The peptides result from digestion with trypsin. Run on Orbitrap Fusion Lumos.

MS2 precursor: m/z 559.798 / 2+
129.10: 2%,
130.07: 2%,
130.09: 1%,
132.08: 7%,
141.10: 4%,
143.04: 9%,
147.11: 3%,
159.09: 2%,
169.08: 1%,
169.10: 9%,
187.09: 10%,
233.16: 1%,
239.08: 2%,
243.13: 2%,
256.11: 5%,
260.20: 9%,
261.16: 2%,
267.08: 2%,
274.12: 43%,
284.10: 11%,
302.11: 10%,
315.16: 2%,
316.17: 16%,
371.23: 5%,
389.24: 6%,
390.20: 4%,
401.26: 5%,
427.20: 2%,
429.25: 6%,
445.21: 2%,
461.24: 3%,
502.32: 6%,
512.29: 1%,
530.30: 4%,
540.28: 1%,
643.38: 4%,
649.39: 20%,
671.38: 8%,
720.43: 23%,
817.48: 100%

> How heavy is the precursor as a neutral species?
First m/z − 1.00728, then × 2: 1117.581 Da.

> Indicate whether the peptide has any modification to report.
None.

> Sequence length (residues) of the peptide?
Its length is 9 residues.

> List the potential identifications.
DWPAFIELK
Match probability: 0.99

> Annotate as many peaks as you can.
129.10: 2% [y1-H2O],
130.07: 2% [?],
130.09: 1% [y1-NH3],
132.08: 7% [?],
141.10: 4% [PA-CO internal],
143.04: 9% [?],
147.11: 3% [y1],
159.09: 2% [imm(W)],
169.08: 1% [?],
169.10: 9% [PA internal],
187.09: 10% [?],
233.16: 1% [FI-CO internal],
239.08: 2% [?],
243.13: 2% [IE internal],
256.11: 5% [?],
260.20: 9% [y2],
261.16: 2% [FI internal],
267.08: 2% [?],
274.12: 43% [a2],
284.10: 11% [b2-H2O],
302.11: 10% [b2],
315.16: 2% [?],
316.17: 16% [PAF internal],
371.23: 5% [y3-H2O],
389.24: 6% [y3],
390.20: 4% [FIE internal],
401.26: 5% [?],
427.20: 2% [?],
429.25: 6% [PAFI internal],
445.21: 2% [?],
461.24: 3% [AFIE internal],
502.32: 6% [y4],
512.29: 1% [?],
530.30: 4% [?],
540.28: 1% [?],
643.38: 4% [?],
649.39: 20% [y5],
671.38: 8% [PAFIEL internal],
720.43: 23% [y6],
817.48: 100% [y7]

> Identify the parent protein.
AAA+ ATPase domain-containing protein (g.40553, A0A1B6F8M3, Cuerna arida), residues 1347 to 1355 (shared; other genes: 1).

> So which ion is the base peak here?
mz=817.48; ion=y7; description=the last 7 residues (PAFIELK), charge 1+

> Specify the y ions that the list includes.
y1, y2, y3, y4, y5, y6 and y7.